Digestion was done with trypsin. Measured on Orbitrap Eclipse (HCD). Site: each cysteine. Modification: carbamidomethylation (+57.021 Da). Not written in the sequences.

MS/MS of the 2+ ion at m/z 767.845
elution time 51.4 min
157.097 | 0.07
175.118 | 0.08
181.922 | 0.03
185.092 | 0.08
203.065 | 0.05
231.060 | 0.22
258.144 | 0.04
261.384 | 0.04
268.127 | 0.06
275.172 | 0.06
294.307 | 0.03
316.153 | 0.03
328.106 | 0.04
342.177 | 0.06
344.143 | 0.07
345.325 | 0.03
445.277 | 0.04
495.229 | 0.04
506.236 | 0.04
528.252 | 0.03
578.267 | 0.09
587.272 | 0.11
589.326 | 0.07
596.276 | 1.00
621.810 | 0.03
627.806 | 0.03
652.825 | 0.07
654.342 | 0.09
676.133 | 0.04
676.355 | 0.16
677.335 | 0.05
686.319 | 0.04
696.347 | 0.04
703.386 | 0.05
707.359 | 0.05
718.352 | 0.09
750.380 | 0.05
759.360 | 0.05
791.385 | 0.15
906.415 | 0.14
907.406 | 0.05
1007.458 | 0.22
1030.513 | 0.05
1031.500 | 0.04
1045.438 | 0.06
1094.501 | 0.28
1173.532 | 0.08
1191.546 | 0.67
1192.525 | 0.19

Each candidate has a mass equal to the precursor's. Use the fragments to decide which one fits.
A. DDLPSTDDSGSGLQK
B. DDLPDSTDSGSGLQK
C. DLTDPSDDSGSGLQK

Answer: A
b and y ions matched: 13 for A, 11 for B and 6 for C.

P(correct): 0.99
Annotated peaks: y12^2 at 596.28 | y12 at 1191.55 | y11 at 1094.50 | b2 at 231.06 | y10 at 1007.46 | y7 at 676.36 | y8 at 791.39 | y9 at 906.42 | y12-H2O^2 at 587.27 | internal-PS at 185.09 | y12-H2O at 1173.53 | internal-PS-CO at 157.10 | y13^2 at 652.83 | y6 at 589.33 | b3 at 344.14 | y2 at 275.17 | a2 at 203.07 | y2-NH3 at 258.14 | y10-H2O^2 at 495.23 | y4 at 445.28 | a3 at 316.15